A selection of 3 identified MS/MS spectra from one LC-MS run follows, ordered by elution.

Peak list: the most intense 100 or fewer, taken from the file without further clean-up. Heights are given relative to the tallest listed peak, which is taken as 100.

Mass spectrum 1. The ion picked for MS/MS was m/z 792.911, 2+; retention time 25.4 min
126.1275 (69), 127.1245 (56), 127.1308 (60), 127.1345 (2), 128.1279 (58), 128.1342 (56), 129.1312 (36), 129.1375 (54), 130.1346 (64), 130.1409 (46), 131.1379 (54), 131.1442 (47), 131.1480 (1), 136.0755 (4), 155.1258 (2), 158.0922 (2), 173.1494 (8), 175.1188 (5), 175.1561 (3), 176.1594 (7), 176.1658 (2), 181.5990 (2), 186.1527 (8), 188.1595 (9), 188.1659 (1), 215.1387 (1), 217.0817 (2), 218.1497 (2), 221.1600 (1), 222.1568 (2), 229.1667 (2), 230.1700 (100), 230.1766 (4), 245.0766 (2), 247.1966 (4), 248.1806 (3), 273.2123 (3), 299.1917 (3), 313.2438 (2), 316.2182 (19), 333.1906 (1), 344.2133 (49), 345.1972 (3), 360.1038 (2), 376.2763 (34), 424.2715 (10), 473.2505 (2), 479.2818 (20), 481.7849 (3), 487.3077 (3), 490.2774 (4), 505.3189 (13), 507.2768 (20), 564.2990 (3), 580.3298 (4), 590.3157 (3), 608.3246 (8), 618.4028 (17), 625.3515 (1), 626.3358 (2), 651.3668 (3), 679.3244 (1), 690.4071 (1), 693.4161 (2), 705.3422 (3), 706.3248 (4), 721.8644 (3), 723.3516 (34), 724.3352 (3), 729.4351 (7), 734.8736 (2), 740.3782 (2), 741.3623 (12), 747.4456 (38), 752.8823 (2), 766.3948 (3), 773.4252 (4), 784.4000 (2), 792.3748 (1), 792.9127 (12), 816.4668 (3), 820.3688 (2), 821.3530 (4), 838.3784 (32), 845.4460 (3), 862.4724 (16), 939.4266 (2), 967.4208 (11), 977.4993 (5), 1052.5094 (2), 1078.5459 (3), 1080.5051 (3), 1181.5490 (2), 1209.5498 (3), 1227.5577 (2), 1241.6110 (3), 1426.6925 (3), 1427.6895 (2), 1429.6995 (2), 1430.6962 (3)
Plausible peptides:
1. [TMT6plex]-GGYDLESEEK[TMT6plex], 90%
Monoisotopic mass: 1583.8085 Da
Backbone bonds with an ion: 4 of 9
From protein: Proheparin-binding EGF-like growth factor (Hbegf, Q06175)
Organism: Rattus norvegicus
Annotation: y1 376.2763 | y2 505.3189 | y7 1078.5459 | y8 1241.6110 | b2 344.2133 | b3 507.2768 | b8 1080.5051 | b9 1209.5498 | y2-H2O 487.3077 | a2 316.2182 | a3 479.2818 | a8 1052.5094 | a9 1181.5490 | p-NH3 2+ 784.4000 | p 2+ 792.9127 | imm. Y 136.0755 | tag ion 230.1700 | reporter ion 126.1275 | reporter ion 127.1245 | reporter ion 127.1308 | reporter ion 127.1345 | reporter ion 128.1279 | reporter ion 128.1342 | reporter ion 129.1312 | reporter ion 129.1375 | reporter ion 130.1346 | reporter ion 130.1409 | reporter ion 131.1379 | reporter ion 131.1442 | reporter ion 131.1480

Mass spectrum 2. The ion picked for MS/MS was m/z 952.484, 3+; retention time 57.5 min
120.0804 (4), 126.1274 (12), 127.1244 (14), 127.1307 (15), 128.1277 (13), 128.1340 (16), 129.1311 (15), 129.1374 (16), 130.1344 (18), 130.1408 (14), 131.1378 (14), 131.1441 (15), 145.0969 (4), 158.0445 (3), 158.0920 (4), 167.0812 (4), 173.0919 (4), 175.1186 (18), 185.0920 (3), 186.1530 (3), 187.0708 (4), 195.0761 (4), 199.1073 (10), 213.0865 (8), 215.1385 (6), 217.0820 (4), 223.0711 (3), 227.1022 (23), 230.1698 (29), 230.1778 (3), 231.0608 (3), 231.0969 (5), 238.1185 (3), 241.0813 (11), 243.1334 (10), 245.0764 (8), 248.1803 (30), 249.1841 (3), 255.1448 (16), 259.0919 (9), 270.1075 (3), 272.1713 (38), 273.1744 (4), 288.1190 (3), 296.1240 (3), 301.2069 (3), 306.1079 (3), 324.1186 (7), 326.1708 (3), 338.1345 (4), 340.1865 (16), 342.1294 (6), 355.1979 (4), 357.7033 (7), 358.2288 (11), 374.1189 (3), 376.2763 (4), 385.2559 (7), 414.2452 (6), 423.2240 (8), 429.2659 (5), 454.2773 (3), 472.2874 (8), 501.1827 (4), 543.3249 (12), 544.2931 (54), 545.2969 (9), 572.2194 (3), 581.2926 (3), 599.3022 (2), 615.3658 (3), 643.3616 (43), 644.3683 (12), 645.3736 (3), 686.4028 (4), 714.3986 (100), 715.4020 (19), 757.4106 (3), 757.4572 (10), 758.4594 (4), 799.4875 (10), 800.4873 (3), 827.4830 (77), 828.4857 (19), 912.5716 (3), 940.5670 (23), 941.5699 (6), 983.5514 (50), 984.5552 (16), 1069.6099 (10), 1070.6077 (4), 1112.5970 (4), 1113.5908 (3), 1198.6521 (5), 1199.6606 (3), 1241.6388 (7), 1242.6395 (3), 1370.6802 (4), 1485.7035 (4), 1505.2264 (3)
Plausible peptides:
1. [TMT6plex]-QADVALLEETADEEEPELTASLPR, 99%
Monoisotopic mass: 2854.4287 Da
Backbone bonds with an ion: 20 of 23
From protein: E3 ubiquitin-protein ligase TRIM32 (Trim32, Q66H79)
Organism: Rattus norvegicus
Annotation: y1 175.1186 | y2 272.1713 | y3 385.2559 | y4 472.2874 | y5 543.3249 | y7 757.4572 | y9 983.5514 | y10 1112.5970 | y11 1241.6388 | y12 1370.6802 | y13 1485.7035 | b1 358.2288 | b2 429.2659 | b3 544.2931 | b4 643.3616 | b5 714.3986 | b6 827.4830 | b7 940.5670 | b8 1069.6099 | b9 1198.6521 | y1-NH3 158.0920 | y2-NH3 255.1448 | y4-H2O 454.2773 | a4 615.3658 | a5 686.4028 | a6 799.4875 | a7 912.5716 | internal TA-CO 145.0969 | internal TA 173.0919 | internal AD 187.0708 | internal EP-CO 199.1073 | internal ET-H2O 213.0865 | internal LT 215.1385 | internal DE-CO 217.0820 | internal EP 227.1022 | internal ET 231.0969 | internal EE-H2O 241.0813 | internal LE 243.1334 | internal DE 245.0764 | internal EE 259.0919 | internal TAD-H2O 270.1075 | internal TAD 288.1190 | internal PEL 340.1865 | internal DEE 374.1189 | internal PELTAS 599.3022 | tag ion 230.1698 | reporter ion 126.1274 | reporter ion 127.1244 | reporter ion 127.1307 | reporter ion 128.1277 | reporter ion 128.1340 | reporter ion 129.1311 | reporter ion 129.1374 | reporter ion 130.1344 | reporter ion 130.1408 | reporter ion 131.1378 | reporter ion 131.1441 | y2 13C 273.1744 | b3 13C 545.2969 | b4 13C 644.3683 | b4 13C2 645.3736 | b5 13C 715.4020 | y7 13C 758.4594 | a6 13C 800.4873 | b6 13C 828.4857 | b7 13C 941.5699 | y9 13C 984.5552 | b8 13C 1070.6077 | y10 13C 1113.5908 | b9 13C 1199.6606 | y11 13C 1242.6395

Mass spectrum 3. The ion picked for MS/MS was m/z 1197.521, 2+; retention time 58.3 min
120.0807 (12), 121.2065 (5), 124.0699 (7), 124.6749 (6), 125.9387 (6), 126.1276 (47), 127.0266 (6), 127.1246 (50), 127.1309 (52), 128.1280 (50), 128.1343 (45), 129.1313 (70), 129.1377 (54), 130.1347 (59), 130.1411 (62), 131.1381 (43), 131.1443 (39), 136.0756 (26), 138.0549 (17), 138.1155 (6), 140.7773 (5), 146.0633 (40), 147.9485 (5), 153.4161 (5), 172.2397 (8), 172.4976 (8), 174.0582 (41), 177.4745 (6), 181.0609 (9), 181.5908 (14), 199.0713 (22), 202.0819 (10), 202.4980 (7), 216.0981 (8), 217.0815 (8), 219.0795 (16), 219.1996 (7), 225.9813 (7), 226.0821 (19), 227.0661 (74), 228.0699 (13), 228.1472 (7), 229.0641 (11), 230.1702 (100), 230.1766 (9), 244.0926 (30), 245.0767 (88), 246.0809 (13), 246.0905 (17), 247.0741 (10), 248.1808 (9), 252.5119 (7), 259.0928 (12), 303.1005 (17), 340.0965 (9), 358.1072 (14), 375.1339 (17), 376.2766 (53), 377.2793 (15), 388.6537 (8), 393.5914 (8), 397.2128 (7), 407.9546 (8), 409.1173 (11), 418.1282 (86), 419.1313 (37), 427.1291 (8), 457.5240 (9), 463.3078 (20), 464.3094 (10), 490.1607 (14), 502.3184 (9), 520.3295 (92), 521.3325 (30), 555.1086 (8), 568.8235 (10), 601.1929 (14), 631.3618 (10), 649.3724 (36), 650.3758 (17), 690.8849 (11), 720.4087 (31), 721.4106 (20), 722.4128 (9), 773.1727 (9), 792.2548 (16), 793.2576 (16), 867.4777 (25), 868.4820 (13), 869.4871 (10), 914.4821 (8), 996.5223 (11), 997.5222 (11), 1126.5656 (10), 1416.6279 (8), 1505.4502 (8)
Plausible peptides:
1. [Acetyl]-MEDMNEYSNIEEFAEGSK[TMT6plex], 99%
Monoisotopic mass: 2393.0242 Da
Backbone bonds with an ion: 11 of 17
Annotation: y1 376.2766 | y2 463.3078 | y3 520.3295 | y4 649.3724 | y5 720.4087 | y6 867.4777 | y7 996.5223 | b1 174.0582 | b2 303.1005 | b3 418.1282 | b6 792.2548 | y3-H2O 502.3184 | y4-H2O 631.3618 | a1 146.0633 | internal MNE 375.1339 | internal EDMN 490.1607 | imm. F 120.0807 | imm. Y 136.0756 | tag ion 230.1702 | reporter ion 126.1276 | reporter ion 127.1246 | reporter ion 127.1309 | reporter ion 128.1280 | reporter ion 128.1343 | reporter ion 129.1313 | reporter ion 129.1377 | reporter ion 130.1347 | reporter ion 130.1411 | reporter ion 131.1381 | reporter ion 131.1443 | y1 13C 377.2793 | b3 13C 419.1313 | y2 13C 464.3094 | y3 13C 521.3325 | y4 13C 650.3758 | y5 13C 721.4106 | y5 13C2 722.4128 | b6 13C 793.2576 | y6 13C 868.4820 | y6 13C2 869.4871 | y7 13C 997.5222

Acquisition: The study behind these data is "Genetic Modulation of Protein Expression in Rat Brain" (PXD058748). Species of origin: Rattus norvegicus. Experimental condition: material: whole brain. Proteolysis was carried out with trypsin. Fragmentation was carried out by HCD, with Orbitrap Fusion as the instrument.